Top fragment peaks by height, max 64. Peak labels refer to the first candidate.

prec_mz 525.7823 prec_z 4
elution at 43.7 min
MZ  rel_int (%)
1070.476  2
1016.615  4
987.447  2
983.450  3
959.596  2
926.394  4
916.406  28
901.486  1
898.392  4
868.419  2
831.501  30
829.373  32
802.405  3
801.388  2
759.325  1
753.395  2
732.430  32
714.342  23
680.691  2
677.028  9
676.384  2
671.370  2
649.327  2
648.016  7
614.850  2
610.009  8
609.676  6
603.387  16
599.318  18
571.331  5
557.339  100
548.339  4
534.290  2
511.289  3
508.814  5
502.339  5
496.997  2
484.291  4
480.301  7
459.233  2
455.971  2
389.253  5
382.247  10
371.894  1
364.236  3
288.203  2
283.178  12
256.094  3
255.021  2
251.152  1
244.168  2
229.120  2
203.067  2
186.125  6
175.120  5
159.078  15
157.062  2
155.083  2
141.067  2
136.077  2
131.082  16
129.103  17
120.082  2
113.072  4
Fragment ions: y1 = 175.120; y2 = 288.203; y3 = 389.253; y4 = 502.339; y5 = 603.387; y6 = 732.430; y7 = 831.501; y8 = 959.596; y8++ = 480.301; y9 = 1016.615; y9++ = 508.814; y10++ = 557.339; y10+++ = 371.894; y11++ = 614.850; y15+++ = 571.331; y16+++ = 609.676; y17+++ = 648.016; y18+++ = 677.028; b2 = 159.078; b7 = 759.325; b9 = 987.447; y3-H2O++ = 186.125; y10-H2O++ = 548.339; b2-H2O = 141.067; b3-H2O = 256.094; a2 = 131.082; internal PG = 155.083; internal SD = 203.067; internal ID = 229.120; internal PGK = 283.178; internal PGKV = 382.247; internal DRVI = 484.291; internal PGKVE = 511.289; y16+++ M+1 = 610.009
Interpretation: ASDN[Deamidated]DRVIDPGKVETLTIR, near certain
Mods: deamidation on N4
Chemical formula: C88H150N26O33
Precursor error: +6.8 ppm
Bond coverage: 16 of 18
Source protein: Toll-like receptor 2 (TLR2, O60603)

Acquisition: This sample is of Homo sapiens origin. The proteins were cleaved with trypsin. The experiment used HCD for fragmentation.